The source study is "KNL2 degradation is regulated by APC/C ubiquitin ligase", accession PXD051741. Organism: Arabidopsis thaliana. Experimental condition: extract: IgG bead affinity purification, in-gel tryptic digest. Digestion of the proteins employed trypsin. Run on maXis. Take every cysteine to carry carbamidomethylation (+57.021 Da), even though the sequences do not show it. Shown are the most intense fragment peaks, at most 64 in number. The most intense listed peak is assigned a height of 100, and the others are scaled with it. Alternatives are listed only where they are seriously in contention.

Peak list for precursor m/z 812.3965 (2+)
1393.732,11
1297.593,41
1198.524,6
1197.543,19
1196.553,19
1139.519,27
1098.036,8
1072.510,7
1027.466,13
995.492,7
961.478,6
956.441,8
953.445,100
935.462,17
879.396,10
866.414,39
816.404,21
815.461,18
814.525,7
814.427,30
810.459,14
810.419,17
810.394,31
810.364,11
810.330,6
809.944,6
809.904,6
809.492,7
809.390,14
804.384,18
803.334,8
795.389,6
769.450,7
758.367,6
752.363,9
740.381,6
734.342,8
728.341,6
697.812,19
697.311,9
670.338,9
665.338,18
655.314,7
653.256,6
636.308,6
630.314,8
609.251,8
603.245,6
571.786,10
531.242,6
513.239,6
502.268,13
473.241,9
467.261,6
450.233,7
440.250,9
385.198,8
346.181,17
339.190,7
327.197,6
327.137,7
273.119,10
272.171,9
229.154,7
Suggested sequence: LVNTGWSGGSYGVGNR [confident, 99%]
Mods: none | Formula: C70H106N22O23 | Calculated mass: 1622.7801 Da | Precursor error: -1.0 ppm | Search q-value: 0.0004 | Measured neutral mass: 1622.778 Da | Peptide ends: one end was not made by the enzyme | Order not fixed by the main ion series: L1-N3, G12-V13, G14-R16
Fragment matches:
1393.732,11 <n/a>
1297.593,41 <y13>
1198.524,6 <n/a>
1197.543,19 <n/a>
1196.553,19 <y12>
1139.519,27 <y11>
1098.036,8 <n/a>
1072.510,7 <n/a>
1027.466,13 <n/a>
995.492,7 <n/a>
961.478,6 <n/a>
956.441,8 <n/a>
953.445,100 <y10>
935.462,17 <n/a>
879.396,10 <n/a>
866.414,39 <y9>
816.404,21 <n/a>
815.461,18 <n/a>
814.525,7 <n/a>
814.427,30 <n/a>
810.459,14 <n/a>
810.419,17 <n/a>
810.394,31 <n/a>
810.364,11 <n/a>
810.330,6 <n/a>
809.944,6 <n/a>
809.904,6 <n/a>
809.492,7 <n/a>
809.390,14 <y8>
804.384,18 <n/a>
803.334,8 <n/a>
795.389,6 <n/a>
769.450,7 <n/a>
758.367,6 <n/a>
752.363,9 <y7>
740.381,6 <b7-H2O>
734.342,8 <n/a>
728.341,6 <n/a>
697.812,19 <y14-NH3^2>
697.311,9 <y14-H2O^2>
670.338,9 <n/a>
665.338,18 <y6>
655.314,7 <n/a>
653.256,6 <n/a>
636.308,6 <n/a>
630.314,8 <n/a>
609.251,8 <n/a>
603.245,6 <n/a>
571.786,10 <n/a>
531.242,6 <n/a>
513.239,6 <n/a>
502.268,13 <y5>
473.241,9 <n/a>
467.261,6 <b5-H2O>
450.233,7 <n/a>
440.250,9 <n/a>
385.198,8 <n/a>
346.181,17 <y3>
339.190,7 <n/a>
327.197,6 <b3>
327.137,7 <n/a>
273.119,10 <int NTG>
272.171,9 <n/a>
229.154,7 <n/a>